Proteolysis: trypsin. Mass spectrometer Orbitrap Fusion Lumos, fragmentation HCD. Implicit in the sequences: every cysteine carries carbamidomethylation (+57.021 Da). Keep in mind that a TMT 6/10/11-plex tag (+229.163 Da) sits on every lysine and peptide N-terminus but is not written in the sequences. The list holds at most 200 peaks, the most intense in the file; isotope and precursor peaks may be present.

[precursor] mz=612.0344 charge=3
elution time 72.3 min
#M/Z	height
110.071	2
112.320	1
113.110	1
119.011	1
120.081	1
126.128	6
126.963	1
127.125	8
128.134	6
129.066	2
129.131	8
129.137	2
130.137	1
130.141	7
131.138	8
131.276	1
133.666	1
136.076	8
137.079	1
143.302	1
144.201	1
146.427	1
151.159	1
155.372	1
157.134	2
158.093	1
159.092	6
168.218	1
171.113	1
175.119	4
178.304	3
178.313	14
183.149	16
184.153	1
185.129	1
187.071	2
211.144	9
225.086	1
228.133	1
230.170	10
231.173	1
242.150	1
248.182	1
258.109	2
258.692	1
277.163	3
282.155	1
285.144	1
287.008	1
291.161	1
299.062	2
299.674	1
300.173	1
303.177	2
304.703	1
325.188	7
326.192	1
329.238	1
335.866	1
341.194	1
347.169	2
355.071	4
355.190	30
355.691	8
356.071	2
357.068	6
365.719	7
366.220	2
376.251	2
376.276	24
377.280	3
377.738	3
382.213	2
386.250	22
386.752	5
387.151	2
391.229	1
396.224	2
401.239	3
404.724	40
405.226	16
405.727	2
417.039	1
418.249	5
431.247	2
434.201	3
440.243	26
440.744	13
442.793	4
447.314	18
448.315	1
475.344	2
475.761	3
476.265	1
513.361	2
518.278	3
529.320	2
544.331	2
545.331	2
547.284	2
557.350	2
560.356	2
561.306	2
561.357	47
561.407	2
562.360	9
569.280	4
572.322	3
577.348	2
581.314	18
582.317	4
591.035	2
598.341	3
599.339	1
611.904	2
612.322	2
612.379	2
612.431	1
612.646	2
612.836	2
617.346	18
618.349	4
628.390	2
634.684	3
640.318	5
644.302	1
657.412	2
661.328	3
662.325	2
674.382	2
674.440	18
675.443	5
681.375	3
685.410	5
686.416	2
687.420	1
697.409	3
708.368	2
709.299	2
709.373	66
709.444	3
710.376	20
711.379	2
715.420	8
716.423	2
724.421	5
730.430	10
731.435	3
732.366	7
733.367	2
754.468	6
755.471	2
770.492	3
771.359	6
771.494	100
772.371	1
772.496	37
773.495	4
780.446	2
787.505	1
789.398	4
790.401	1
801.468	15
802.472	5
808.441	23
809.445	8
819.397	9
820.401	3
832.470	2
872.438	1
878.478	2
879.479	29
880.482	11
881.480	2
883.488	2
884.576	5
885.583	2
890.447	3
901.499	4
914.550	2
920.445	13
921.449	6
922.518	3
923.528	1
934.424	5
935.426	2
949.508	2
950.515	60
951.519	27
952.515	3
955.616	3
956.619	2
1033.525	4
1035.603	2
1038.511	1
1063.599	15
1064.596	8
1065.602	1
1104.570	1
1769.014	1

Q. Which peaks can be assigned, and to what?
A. {"126.13": "reporter ion", "127.13": "reporter ion", "128.13": "reporter ion", "129.13": "reporter ion", "129.14": "reporter ion", "130.14": "reporter ion", "130.14": "reporter ion", "131.14": "reporter ion", "136.08": "imm. Y", "137.08": "imm. Y isotope", "157.13": "int. AL-CO", "171.11": "int. VA", "183.15": "int. LP-CO", "184.15": "int. LP-CO isotope", "185.13": "int. AL", "211.14": "int. LP", "228.13": "int. QV", "230.17": "whole tag", "231.17": "whole tag isotope", "242.15": "int. VAA", "325.19": "int. PLN", "326.19": "int. PLN isotope", "376.28": "y1+", "377.28": "y1+ isotope", "377.74": "y5-NH3++", "386.25": "y5++", "386.75": "y5++ isotope", "396.22": "int. PLNA", "418.25": "b2+", "442.79": "y6++", "447.31": "y2+", "448.32": "y2+ isotope", "544.33": "y3-NH3+", "561.36": "y3+", "562.36": "y3+ isotope", "581.31": "b3+", "582.32": "b3+ isotope", "657.41": "y4-NH3+", "674.44": "y4+", "675.44": "y4+ isotope", "681.38": "a4+", "709.37": "b4+", "710.38": "b4+ isotope", "711.38": "b4+ 2nd isotope", "754.47": "y5-NH3+", "755.47": "y5-NH3+ isotope", "771.49": "y5+", "772.50": "y5+ isotope", "773.50": "y5+ 2nd isotope", "780.45": "a5+", "808.44": "b5+", "809.45": "b5+ isotope", "879.48": "b6+", "880.48": "b6+ isotope", "881.48": "b6+ 2nd isotope", "884.58": "y6+", "885.58": "y6+ isotope", "922.52": "a7+", "923.53": "a7+ isotope", "950.52": "b7+", "951.52": "b7+ isotope", "952.52": "b7+ 2nd isotope", "955.62": "y7+", "956.62": "y7+ isotope", "1035.60": "a8+", "1063.60": "b8+", "1064.60": "b8+ isotope", "1065.60": "b8+ 2nd isotope"}

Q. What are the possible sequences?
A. STYQVAALPLNAK (very high)

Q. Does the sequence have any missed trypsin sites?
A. No missed sites.

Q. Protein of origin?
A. Reactive Intermediate Deaminase A, chloroplastic (RIDA, Q94JQ4), residues 166 to 178 (other genes whose proteins hold it: 1).